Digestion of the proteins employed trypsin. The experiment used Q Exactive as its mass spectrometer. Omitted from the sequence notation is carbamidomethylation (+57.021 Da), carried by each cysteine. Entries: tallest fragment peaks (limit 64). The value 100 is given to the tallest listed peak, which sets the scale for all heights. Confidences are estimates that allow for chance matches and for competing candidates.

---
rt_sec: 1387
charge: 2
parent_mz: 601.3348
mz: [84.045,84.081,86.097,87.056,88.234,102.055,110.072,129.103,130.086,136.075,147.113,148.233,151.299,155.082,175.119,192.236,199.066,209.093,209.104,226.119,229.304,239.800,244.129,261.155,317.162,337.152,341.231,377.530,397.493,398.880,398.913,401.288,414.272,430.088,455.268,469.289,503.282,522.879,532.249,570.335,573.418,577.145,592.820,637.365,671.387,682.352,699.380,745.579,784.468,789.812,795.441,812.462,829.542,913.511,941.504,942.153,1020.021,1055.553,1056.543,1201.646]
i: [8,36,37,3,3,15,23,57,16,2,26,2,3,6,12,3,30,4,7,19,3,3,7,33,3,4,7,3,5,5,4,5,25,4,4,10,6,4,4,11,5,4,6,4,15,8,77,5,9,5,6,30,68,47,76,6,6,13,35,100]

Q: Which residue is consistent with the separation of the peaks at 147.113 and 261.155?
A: The spacing comes out at 114.042. That corresponds to asparagine (N), residue mass 114.043.

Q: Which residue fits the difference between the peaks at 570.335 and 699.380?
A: It works out to 129.045, which fits glutamate (E) (residue mass 129.043).

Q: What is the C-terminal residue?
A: Lysine (K)

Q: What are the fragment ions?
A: 84.045 imm(E-H2O) | 84.081 imm(K-NH3) | 86.097 imm(L/I) | 87.056 imm(N) | 102.055 imm(E) | 129.103 y1-H2O | 130.086 y1-NH3 | 147.113 y1 | 244.129 y2-NH3 | 261.155 y2 | 341.231 b3 | 469.289 b4 | 503.282 y4 | 570.335 b5 | 592.820 precursor-NH3²⁺ | 671.387 a6 | 682.352 b6-NH3 | 699.380 b6 | 784.468 a7 | 795.441 b7-NH3 | 812.462 b7 | 913.511 a8 | 941.504 b8 | 1055.553 b9 | 1201.646 precursor

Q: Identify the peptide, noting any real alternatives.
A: RAIQTELENK, very likely

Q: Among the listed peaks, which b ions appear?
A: b3, b4, b5, b6, b7, b8 and b9.

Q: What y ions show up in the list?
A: y1, y2 and y4.